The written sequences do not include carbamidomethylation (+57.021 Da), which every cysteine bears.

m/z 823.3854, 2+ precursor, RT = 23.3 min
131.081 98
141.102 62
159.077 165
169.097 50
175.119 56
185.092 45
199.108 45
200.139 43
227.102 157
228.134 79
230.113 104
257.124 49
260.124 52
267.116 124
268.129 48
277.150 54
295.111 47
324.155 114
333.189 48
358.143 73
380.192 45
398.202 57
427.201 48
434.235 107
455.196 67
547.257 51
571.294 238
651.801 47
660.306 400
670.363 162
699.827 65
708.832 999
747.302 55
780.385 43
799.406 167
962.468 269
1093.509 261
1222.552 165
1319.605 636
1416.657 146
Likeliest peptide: SAAPPEMYEVHTASR
Probability: 99%
Alternatives: -
Modified residues: none
Chemical formula: C70H108N20O24S
Monoisotopic mass: 1644.7566 Da
Precursor mass error: -0.2 ppm
Share of listed intensity explained: 90%
Protein match: Rho guanine nucleotide exchange factor 2 (ARHGEF2, Q92974)
Residues: 542-556
Order not fixed by the main ion series: S1-A2, A13-S14
Peak labels: 708.832 -> y12++, 1319.605 -> y11, 660.306 -> y11++, 962.468 -> y8, 1093.509 -> y9, 571.294 -> y5, 799.406 -> y7, 1222.552 -> y10, 159.077 -> b2, 670.363 -> y6, 227.102 -> int(PE), 1416.657 -> y12, 267.116 -> int(MY-CO), 324.155 -> int(PPE), 434.235 -> y4, 230.113 -> b3, 131.081 -> a2, 358.143 -> int(PEM), 455.196 -> int(PPEM), 699.827 -> y12-H2O++, 141.102 -> int(AP-CO), 175.119 -> y1, 747.302 -> int(PPEMYE), 260.124 -> int(TAS), 547.257 -> y9++, 169.097 -> int(AP), 333.189 -> y3, 295.111 -> int(MY), 199.108 -> int(PE-CO)

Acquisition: Biological source: Homo sapiens. Experimental condition: clinical group: histologically normal; time: adult; material: monocytes; extract: basic reversed-phase peptide fractionation; method: basic reversed-phase fractionation, LTQ Orbitrap Elite; fraction: 24. How were the ions fragmented? By HCD.